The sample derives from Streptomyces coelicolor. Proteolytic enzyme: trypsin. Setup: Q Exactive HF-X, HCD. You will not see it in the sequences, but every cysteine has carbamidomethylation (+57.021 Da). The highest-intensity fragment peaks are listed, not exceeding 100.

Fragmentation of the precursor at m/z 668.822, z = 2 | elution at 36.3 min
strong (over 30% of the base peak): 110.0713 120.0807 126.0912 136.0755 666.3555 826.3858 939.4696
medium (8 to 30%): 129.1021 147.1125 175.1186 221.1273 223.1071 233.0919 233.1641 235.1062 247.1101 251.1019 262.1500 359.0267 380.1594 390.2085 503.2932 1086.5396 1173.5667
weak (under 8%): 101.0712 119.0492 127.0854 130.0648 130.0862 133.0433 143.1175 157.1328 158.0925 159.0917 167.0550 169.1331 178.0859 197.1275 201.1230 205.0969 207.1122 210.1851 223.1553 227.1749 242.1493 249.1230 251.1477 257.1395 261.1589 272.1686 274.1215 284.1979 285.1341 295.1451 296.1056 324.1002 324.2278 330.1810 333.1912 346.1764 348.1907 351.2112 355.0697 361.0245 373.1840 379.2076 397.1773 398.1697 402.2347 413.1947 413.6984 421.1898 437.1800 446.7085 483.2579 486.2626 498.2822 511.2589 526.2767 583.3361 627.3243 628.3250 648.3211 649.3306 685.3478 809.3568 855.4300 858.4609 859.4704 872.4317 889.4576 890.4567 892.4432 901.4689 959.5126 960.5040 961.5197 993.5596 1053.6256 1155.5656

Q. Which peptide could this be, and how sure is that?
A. YSFLCYLQSR
Probability correct: 0.99

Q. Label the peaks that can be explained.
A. y1 175.1186, y2 262.1500, y3 390.2085, y4 503.2932, y5 666.3555, y6 826.3858, y6++ 413.6984, y7 939.4696, y8 1086.5396, y9 1173.5667, b2 251.1019, b3 398.1697, b4 511.2589, y1-NH3 158.0925, y3-NH3 373.1840, y4-NH3 486.2626, y5-NH3 649.3306, y6-NH3 809.3568, y9-H2O 1155.5656, b2-H2O 233.0919, b3-H2O 380.1594, a2 223.1071, a4 483.2579, internal-SF-CO 207.1122, internal-FL-CO 233.1641, internal-SF 235.1062, internal-LQ 242.1493, internal-FL 261.1589, internal-LC 274.1215, internal-CY-CO 296.1056, internal-CY 324.1002, internal-SFL-H2O 330.1810, internal-SFL 348.1907, internal-FLC 421.1898, immonium Q 101.0712, immonium F 120.0807, immonium C(cam) 133.0433, immonium Y 136.0755

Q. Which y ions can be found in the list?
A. y1, y2, y3, y4, y5, y6, y7, y8 and y9.

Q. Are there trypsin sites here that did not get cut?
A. No site was missed.

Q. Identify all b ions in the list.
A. b2, b3 and b4.